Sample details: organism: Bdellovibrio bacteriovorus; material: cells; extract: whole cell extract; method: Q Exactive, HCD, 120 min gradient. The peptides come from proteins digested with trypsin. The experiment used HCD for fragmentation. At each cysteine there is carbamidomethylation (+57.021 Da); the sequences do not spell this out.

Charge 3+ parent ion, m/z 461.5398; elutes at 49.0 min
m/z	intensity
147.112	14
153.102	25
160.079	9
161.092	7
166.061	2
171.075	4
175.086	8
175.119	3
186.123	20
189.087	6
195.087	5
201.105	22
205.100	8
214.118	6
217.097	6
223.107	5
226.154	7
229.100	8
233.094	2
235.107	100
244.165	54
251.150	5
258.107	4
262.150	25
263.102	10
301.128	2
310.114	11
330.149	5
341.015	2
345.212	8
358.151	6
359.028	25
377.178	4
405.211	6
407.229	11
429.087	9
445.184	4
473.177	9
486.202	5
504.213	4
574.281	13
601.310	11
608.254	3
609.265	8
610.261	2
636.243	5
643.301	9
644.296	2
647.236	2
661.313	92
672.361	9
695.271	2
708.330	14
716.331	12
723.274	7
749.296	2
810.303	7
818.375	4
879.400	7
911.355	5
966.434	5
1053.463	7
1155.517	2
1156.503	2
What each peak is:
147.112: y1 +K
244.165: y2 +P
407.229: y3 +Y
601.310: y5 +GH
716.331: y6 +D
879.400: y7 +Y
966.434: y8 +S
1053.463: y9 +S
229.100: b2 +PM
330.149: b3 +T
504.213: b5 +SS
226.154: y2-H2O
486.202: b5-H2O
201.105: a2
310.114: internal DGH
358.151: internal GHY
473.177: internal YDGH
Suggested sequence: PMTSSYDGHYPK, confident
Theoretical neutral mass: 1381.5973 Da
Bond coverage: 9 of 11
Species: Bdellovibrio bacteriovorus
Observed mass: 1381.598 Da